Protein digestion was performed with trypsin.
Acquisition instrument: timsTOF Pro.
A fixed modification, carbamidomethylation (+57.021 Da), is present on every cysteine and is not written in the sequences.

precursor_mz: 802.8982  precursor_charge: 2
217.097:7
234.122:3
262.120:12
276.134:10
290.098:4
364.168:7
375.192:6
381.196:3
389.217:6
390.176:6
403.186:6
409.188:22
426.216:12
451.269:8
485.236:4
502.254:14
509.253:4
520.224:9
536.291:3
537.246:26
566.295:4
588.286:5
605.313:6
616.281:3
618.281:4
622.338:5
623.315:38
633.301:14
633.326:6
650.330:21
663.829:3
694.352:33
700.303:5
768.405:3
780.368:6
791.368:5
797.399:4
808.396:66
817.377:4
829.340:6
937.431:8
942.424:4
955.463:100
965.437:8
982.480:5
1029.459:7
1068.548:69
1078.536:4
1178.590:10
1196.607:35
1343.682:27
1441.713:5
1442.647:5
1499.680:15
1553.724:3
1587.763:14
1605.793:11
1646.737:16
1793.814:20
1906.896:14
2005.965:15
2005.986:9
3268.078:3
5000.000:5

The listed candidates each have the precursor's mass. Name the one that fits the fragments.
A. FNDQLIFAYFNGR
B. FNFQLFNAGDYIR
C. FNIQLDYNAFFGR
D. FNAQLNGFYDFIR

B, i.e. FNFQLFNAGDYIR. The b and y ion matches total 3 for A, 15 for B, 2 for C and 2 for D.

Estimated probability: 0.99
Fragment matches:
m/z 234.122: a2
m/z 262.120: b2
m/z 276.134: internal FQ
m/z 381.196: a3
m/z 389.217: internal FQL
m/z 390.176: internal NFQ
m/z 409.188: b3
m/z 451.269: y3
m/z 509.253: a4
m/z 520.224: b4-NH3
m/z 536.291: internal FQLF
m/z 537.246: b4
m/z 566.295: y4
m/z 622.338: a5
m/z 623.315: y5
m/z 633.301: b5-NH3
m/z 650.330: b5
m/z 663.829: y11-NH3^2+
m/z 694.352: y6
m/z 780.368: b6-NH3
m/z 791.368: y7-NH3
m/z 797.399: b6
m/z 808.396: y7
m/z 955.463: y8
m/z 982.480: b8
m/z 1068.548: y9
m/z 1178.590: y10-H2O
m/z 1196.607: y10
m/z 1343.682: y11